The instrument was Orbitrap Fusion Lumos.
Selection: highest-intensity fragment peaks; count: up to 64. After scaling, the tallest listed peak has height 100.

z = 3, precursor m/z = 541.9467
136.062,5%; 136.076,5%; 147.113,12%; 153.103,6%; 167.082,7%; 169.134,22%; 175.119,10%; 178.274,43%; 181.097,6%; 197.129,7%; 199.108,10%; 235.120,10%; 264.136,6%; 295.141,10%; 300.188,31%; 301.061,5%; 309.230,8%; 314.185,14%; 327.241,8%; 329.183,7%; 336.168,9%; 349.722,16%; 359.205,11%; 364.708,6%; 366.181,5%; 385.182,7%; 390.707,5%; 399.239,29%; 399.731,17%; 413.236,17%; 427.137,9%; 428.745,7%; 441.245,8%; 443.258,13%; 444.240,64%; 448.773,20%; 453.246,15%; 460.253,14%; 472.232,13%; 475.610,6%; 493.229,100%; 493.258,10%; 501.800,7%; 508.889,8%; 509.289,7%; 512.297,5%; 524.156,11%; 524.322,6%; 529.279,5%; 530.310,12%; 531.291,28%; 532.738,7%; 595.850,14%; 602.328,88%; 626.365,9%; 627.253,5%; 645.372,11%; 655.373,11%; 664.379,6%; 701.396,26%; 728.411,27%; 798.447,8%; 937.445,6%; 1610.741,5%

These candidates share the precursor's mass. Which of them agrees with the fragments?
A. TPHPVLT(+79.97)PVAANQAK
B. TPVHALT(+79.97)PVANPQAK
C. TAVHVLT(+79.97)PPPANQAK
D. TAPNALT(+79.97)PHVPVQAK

A
Ion matches (b and y): 10 for A, 3 for B, 3 for C and 1 for D.

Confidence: 99%
Annotated peaks:
mz,ion
147.113,y1
181.097,b2-18
199.108,b2
314.185,b6-18^2
329.183,y3-17
336.168,b3
364.708,b7-98^2
385.182,AANQ internal
399.731,y8^2
413.236,b8-98^2
441.245,y9-98^2
453.246,PVAAN internal
460.253,y4
509.289,precursor-98^3
531.291,y5
595.850,y12-98^2
602.328,y6
645.372,b6
664.379,y13-98^2
701.396,y7
728.411,b7-98
798.447,y8